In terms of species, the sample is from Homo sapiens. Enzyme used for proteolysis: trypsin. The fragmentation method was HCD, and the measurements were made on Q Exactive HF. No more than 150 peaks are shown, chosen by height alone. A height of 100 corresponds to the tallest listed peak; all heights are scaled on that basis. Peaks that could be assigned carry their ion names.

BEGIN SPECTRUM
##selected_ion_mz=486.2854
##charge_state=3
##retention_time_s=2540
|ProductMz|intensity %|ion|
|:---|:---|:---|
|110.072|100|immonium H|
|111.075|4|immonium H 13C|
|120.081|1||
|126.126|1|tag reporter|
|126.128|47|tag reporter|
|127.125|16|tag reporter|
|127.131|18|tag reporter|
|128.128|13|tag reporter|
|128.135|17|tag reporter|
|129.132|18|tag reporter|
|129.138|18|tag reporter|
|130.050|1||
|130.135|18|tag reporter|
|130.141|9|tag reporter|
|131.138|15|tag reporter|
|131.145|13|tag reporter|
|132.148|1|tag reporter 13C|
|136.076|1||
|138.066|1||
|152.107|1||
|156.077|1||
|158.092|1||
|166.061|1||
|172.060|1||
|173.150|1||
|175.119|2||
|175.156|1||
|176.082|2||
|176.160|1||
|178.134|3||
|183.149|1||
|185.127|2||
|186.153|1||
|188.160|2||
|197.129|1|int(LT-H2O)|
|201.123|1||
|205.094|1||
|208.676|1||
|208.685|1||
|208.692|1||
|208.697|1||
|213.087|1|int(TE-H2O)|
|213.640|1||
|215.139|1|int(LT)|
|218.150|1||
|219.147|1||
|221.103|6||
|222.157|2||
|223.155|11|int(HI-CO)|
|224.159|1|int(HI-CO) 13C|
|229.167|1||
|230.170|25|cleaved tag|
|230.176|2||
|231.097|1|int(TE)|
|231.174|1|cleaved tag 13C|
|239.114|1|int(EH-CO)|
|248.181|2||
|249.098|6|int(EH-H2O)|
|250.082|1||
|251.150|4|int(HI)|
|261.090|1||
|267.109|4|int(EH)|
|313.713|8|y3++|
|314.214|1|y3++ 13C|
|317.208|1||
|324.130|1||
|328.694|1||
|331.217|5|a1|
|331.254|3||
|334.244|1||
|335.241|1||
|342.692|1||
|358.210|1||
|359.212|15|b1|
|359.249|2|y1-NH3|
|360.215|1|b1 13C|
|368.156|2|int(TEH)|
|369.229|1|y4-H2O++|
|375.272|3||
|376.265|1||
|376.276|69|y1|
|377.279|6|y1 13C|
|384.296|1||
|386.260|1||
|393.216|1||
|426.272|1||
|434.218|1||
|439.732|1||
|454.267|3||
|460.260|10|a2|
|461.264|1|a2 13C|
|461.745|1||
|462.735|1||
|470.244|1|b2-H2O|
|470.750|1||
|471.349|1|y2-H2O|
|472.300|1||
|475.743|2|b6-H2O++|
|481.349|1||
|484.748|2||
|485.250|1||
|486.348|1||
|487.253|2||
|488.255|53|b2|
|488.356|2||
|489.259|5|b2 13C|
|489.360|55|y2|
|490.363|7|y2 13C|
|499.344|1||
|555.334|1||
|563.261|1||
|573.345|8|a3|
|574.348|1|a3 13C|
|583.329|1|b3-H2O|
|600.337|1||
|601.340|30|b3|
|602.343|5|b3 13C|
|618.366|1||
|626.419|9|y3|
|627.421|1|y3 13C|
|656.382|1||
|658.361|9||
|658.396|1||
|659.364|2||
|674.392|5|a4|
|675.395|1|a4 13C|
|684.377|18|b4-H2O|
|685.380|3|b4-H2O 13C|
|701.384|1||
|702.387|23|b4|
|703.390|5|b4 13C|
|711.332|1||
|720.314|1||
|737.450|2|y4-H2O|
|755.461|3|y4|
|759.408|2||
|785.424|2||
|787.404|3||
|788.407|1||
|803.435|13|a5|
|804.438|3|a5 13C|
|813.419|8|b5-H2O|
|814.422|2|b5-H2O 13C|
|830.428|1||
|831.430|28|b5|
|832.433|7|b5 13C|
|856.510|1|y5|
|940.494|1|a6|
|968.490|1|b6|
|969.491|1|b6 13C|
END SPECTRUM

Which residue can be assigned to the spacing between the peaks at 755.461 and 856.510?
The two peaks differ by 101.049; this matches threonine (T), residue mass 101.048.

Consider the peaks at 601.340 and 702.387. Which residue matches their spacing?
Taking the difference yields 101.047, in agreement with threonine (T), residue mass 101.048.

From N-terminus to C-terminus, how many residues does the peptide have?
The peptide is 8 residues long.

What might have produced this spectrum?
#1 (+229.16)-EELTEHIK(+229.16) [99%]

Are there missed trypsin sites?
No.

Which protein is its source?
cTAGE family member 15 (CTAGE15, A4D2H0), residues 350 to 357; it is shared, with other genes numbering 6.

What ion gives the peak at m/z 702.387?
The peak at m/z 702.387 is the ion b4, which here means the first 4 residues (EELT), charge 1+.